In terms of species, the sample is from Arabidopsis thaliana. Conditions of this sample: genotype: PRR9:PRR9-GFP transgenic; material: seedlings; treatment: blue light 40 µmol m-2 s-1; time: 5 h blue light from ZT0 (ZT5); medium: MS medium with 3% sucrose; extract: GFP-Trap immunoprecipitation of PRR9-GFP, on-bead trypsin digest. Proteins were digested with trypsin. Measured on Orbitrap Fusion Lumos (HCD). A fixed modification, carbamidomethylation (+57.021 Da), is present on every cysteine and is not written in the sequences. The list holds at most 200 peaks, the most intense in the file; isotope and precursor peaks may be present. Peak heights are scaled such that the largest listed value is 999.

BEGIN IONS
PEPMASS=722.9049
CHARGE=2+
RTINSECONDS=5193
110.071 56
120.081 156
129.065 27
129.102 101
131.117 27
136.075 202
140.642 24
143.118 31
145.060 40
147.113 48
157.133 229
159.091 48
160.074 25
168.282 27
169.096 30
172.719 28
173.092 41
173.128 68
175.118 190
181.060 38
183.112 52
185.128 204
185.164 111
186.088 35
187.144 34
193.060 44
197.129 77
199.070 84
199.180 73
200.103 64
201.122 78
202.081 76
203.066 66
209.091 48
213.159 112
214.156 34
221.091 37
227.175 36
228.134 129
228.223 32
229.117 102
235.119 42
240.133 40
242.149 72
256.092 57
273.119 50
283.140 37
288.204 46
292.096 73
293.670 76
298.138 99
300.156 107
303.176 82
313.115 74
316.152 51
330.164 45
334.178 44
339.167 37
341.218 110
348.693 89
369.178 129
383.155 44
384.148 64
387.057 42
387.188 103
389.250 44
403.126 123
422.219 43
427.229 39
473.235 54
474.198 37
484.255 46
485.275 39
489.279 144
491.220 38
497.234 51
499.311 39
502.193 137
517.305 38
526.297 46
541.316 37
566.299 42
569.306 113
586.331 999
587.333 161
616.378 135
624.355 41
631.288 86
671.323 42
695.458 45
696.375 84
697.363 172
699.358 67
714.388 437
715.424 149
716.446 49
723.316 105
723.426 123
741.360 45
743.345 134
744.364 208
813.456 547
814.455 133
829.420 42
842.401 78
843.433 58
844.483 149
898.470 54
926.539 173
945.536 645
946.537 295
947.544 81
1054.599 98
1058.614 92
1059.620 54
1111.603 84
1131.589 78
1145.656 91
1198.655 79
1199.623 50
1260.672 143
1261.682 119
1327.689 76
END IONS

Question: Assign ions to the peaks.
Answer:
y1+ +R 175.12
y2+ +I 288.20
y3+ +T 389.25
y4+ +Q 517.31
y5+ +V 616.38
y7+ +EV 844.48
y8+ +T 945.54
y9+ +I 1058.61
y10+ +S 1145.66
y11+ +D 1260.67
b2+ +AL 185.13
b3+ +D 300.16
b4+ +S 387.19
b8+ 829.42
b4-H2O+ 369.18
a2+ 157.13
prec-NH3++ 714.39
internal-LDS-H2O 298.14
internal-LDS 316.15
internal-TEV 330.16
y8+ isotope 946.54
y8+ 2nd isotope 947.54
y9+ isotope 1059.62
y11+ isotope 1261.68

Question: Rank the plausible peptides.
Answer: ALDSITEVVQTIR (high)

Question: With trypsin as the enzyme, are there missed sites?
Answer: No, none.